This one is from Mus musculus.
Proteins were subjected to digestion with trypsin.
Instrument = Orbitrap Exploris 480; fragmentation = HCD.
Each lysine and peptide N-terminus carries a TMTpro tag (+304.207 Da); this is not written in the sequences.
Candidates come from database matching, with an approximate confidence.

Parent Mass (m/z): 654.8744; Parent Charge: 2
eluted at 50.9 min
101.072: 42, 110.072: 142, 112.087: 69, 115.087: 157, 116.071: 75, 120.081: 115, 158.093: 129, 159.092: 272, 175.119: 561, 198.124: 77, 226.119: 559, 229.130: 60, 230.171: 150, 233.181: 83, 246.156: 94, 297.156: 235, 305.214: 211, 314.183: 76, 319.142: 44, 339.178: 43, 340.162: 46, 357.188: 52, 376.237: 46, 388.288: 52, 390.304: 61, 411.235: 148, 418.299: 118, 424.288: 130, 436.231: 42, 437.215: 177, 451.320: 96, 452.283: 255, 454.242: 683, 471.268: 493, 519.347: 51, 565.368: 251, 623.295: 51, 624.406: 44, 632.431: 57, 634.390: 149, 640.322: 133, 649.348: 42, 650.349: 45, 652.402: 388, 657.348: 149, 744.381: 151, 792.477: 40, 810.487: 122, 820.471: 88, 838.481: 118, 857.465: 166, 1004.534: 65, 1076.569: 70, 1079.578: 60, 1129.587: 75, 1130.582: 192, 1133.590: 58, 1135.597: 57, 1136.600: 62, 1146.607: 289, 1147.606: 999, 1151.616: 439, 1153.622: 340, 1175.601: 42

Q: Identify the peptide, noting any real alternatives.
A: FLSWPQAR
Posterior probability: 0.99

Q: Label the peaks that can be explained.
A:
ion	m/z
Q immonium	101.07
R-NH3 immonium	112.09
F immonium	120.08
y1-NH3	158.09
W immonium	159.09
y1	175.12
int(PQ-CO)	198.12
int(PQ)	226.12
y2-NH3	229.13
y2	246.16
int(PQA)	297.16
intact tag	305.21
y3-NH3	357.19
a1	424.29
b1	452.28
y4-NH3	454.24
y4	471.27
b2	565.37
a3	624.41
b3-H2O	634.39
y5-NH3	640.32
b3	652.40
y5	657.35
y6	744.38
a4	810.49
b4-H2O	820.47
b4	838.48
y7	857.47

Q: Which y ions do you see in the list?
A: y1, y2, y4, y5, y6 and y7.

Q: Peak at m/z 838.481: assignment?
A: The ion b4 gives the peak at m/z 838.481; it corresponds to the first 4 residues (FLSW), charge 1+.

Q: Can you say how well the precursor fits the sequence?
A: The calculated value is m/z 654.8728, and the resulting error is +2.4 ppm.

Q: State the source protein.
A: Transmembrane protein 176B (Tmem176b, Q9R1Q6), residues 46 to 53.